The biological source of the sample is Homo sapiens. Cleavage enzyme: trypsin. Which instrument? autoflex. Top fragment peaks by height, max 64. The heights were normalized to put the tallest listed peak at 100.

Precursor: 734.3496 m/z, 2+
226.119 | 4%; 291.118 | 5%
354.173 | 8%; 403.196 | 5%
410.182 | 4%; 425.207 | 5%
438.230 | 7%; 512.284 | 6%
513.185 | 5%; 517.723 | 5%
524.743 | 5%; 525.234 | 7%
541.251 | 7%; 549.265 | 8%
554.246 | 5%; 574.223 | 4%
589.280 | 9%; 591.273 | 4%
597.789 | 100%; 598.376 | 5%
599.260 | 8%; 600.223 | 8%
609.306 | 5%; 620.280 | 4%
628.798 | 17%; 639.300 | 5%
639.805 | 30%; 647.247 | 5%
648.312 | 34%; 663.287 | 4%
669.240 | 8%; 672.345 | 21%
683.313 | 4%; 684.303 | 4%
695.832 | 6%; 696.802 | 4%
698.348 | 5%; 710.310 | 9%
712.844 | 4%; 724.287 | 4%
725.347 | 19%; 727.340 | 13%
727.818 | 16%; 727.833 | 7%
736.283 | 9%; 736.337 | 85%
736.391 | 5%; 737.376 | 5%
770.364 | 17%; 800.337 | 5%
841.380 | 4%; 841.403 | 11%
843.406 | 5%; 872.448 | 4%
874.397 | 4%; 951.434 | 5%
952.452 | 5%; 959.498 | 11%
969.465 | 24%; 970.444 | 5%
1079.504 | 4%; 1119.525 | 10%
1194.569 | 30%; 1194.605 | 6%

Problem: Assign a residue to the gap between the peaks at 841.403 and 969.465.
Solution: The spacing comes out at 128.062. That corresponds to glutamine (Q), residue mass 128.059.

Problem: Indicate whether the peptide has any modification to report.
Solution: Yes, specifically deamidation on Q8.

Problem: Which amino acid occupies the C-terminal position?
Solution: Lysine, symbol K.

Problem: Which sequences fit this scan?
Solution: TATPQQAQ(+0.98)EVHEK
Est. probability: 95%

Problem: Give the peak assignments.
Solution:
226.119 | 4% PQ internal; 291.118 | 5% ?
354.173 | 8% ?; 403.196 | 5% ?
410.182 | 4% ?; 425.207 | 5% ?
438.230 | 7% ?; 512.284 | 6% y4
513.185 | 5% ?; 517.723 | 5% ?
524.743 | 5% ?; 525.234 | 7% ?
541.251 | 7% ?; 549.265 | 8% y9(2+)
554.246 | 5% ?; 574.223 | 4% ?
589.280 | 9% y10-17(2+); 591.273 | 4% ?
597.789 | 100% y10(2+); 598.376 | 5% ?
599.260 | 8% ?; 600.223 | 8% ?
609.306 | 5% b6-18; 620.280 | 4% ?
628.798 | 17% ?; 639.300 | 5% y11-18(2+)
639.805 | 30% y11-17(2+); 647.247 | 5% ?
648.312 | 34% y11(2+); 663.287 | 4% ?
669.240 | 8% ?; 672.345 | 21% ?
683.313 | 4% ?; 684.303 | 4% ?
695.832 | 6% ?; 696.802 | 4% ?
698.348 | 5% b7; 710.310 | 9% ?
712.844 | 4% ?; 724.287 | 4% ?
725.347 | 19% precursor-18(2+); 727.340 | 13% ?
727.818 | 16% ?; 727.833 | 7% ?
736.283 | 9% ?; 736.337 | 85% ?
736.391 | 5% ?; 737.376 | 5% ?
770.364 | 17% y6; 800.337 | 5% ?
841.380 | 4% ?; 841.403 | 11% y7
843.406 | 5% ?; 872.448 | 4% ?
874.397 | 4% ?; 951.434 | 5% y8-18
952.452 | 5% ?; 959.498 | 11% ?
969.465 | 24% y8; 970.444 | 5% ?
1079.504 | 4% y9-18; 1119.525 | 10% ?
1194.569 | 30% y10; 1194.605 | 6% ?

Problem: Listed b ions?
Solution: b7.

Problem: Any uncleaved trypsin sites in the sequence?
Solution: No.

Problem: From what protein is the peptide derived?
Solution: Triosephosphate isomerase (TPI1, P60174), residues 176 to 188.